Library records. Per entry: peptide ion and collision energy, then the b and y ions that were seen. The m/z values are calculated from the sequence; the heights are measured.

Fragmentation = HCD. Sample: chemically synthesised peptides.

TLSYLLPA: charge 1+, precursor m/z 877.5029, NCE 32
187.108 100 y2
215.139 64 b2
300.192 40 y3
302.171 38 b3
465.234 64 b4
578.318 86 b5
691.403 19 b6

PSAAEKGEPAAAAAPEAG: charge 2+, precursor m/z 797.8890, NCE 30
185.092 2 b2
256.129 2 b3
276.119 3 y3
327.166 2 b4
373.172 100 y4
444.209 14 y5
456.209 5 b5
469.733 1 b10 2+
505.251 8 b11 2+
515.246 1 y6
540.770 23 b12 2+
576.288 25 b13 2+
584.304 5 b6
586.283 2 y7
611.807 9 b14 2+
641.325 2 b7
724.854 2 b16 2+
760.373 1 b17 2+
770.368 14 b8
825.410 4 y10
938.458 3 b10
1009.495 5 b11
1080.532 6 b12
1151.569 11 b13
1222.606 43 b14

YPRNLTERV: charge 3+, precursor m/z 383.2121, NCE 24
309.184 2 y5 2+
322.679 1 b5 2+
403.230 7 y3
444.257 6 y7 2+
492.783 100 y8 2+
504.278 10 y4
531.267 3 b4
644.352 1 b5

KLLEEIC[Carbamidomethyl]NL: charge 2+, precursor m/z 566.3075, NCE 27
132.102 25 y1
242.186 9 b2
246.145 32 y2
355.270 18 b3
406.175 24 y3
484.313 20 b4
613.356 48 b5
726.440 100 b6
886.470 59 b7
1000.513 53 b8

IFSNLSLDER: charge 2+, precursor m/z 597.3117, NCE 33
175.119 9 y1
261.160 25 b2
304.162 38 y2
348.192 4 b3
419.188 7 y3
462.235 5 b4
532.273 13 y4
575.319 2 b5
619.305 50 y5
732.389 16 y6
846.432 18 y7
933.464 100 y8
1080.532 20 y9